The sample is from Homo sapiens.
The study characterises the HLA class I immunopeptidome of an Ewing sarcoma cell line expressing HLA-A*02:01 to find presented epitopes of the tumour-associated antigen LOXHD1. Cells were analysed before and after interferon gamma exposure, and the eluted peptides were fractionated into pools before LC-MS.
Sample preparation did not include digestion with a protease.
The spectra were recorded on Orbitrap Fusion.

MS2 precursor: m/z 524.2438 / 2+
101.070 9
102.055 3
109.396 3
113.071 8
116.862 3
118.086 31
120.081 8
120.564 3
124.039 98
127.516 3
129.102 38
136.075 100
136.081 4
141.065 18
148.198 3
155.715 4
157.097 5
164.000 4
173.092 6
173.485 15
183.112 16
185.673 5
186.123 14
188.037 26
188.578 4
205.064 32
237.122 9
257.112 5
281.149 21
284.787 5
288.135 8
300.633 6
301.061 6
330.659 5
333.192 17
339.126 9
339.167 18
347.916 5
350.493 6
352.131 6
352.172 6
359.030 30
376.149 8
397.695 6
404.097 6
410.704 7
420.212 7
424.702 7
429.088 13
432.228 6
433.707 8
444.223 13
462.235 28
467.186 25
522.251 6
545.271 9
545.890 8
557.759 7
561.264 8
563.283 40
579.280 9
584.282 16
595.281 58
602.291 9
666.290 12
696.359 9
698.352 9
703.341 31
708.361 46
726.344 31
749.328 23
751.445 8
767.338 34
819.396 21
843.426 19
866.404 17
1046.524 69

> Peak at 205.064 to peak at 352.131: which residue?
A difference of 147.067 is observed; it matches phenylalanine (F), residue mass 147.068.

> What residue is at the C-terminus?
Residue: valine (V).

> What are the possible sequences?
{"GM(ox)FGKETYV": "confident"}

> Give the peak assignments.
  102.06 immonium E
  118.09 y1
  120.08 immonium F
  136.08 immonium Y
  141.07 b2-CH4SO
  205.06 b2
  281.15 y2
  288.14 b3-CH4SO
  333.19 internal FGK
  352.13 b3
  462.24 internal FGKE
  522.25 internal KETY
  602.29 b6-CH4SO
  666.29 b6
  696.36 y6
  703.34 b7-CH4SO
  749.33 b7-H2O
  767.34 b7
  843.43 y7
  866.40 b8-CH4SO

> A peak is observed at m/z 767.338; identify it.
m/z 767.338 is identified as b7, representing the first 7 residues (GMFGKET), charge 1+.

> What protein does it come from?
Epiplakin (EPPK1, P58107), residues 1632 to 1640.

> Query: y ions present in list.
y1, y2, y6 and y7.

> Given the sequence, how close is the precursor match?
The deviation from the calculated m/z of 524.2444 is -1.2 ppm.